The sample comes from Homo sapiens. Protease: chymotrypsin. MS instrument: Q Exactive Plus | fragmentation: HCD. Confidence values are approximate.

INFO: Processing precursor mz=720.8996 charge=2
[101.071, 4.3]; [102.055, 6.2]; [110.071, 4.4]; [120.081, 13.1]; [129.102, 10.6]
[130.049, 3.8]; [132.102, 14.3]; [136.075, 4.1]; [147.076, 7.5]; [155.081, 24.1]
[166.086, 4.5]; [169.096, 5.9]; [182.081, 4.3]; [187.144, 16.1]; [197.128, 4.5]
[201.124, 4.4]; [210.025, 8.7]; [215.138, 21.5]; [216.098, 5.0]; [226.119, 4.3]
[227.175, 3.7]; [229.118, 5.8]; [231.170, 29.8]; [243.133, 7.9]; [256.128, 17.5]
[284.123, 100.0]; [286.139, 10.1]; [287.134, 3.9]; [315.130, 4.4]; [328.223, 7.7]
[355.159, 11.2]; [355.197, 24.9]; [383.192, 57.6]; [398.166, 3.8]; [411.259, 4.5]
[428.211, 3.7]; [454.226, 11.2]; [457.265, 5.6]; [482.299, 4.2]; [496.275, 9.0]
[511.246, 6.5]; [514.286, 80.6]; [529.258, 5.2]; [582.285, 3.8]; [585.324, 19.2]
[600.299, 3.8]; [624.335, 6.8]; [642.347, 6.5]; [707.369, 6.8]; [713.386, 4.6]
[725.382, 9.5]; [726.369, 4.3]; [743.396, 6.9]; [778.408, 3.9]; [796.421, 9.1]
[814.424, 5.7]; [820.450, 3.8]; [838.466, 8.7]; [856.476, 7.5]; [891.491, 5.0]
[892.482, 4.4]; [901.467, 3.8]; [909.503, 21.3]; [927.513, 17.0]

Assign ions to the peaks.
101.07: imm Q, 102.06: imm E, 132.10: y1, 187.14: a2, 197.13: b2-H2O, 215.14: b2, 226.12: internal APG, 231.17: y2, 284.12: internal PGE, 286.14: internal GEV, 287.13: internal GQT, 315.13: internal EGQ, 328.22: b3, 355.16: internal APGE, 383.19: internal PGEV, 428.21: internal LEGQ, 457.27: b4, 496.28: b5-H2O, 514.29: b5, 585.32: y6, 624.34: b6-H2O, 642.35: b6, 725.38: b7-H2O, 726.37: b7-NH3, 743.40: b7, 838.47: b8-H2O, 856.48: b8, 909.50: b9-H2O, 927.51: b9

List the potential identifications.
TLLEGQTLAPGEVL
Estimated probability: 99%

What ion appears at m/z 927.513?
The signal at m/z 927.513 corresponds to b9, namely the first 9 residues (TLLEGQTLA), charge 1+.

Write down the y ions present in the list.
y1, y2 and y6.

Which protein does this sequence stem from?
Lethal(2) giant larvae protein homolog 1 (LLGL1, Q15334), residues 169 to 182.

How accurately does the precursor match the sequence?
The error is -1.7 ppm relative to the theoretical m/z of 720.9009.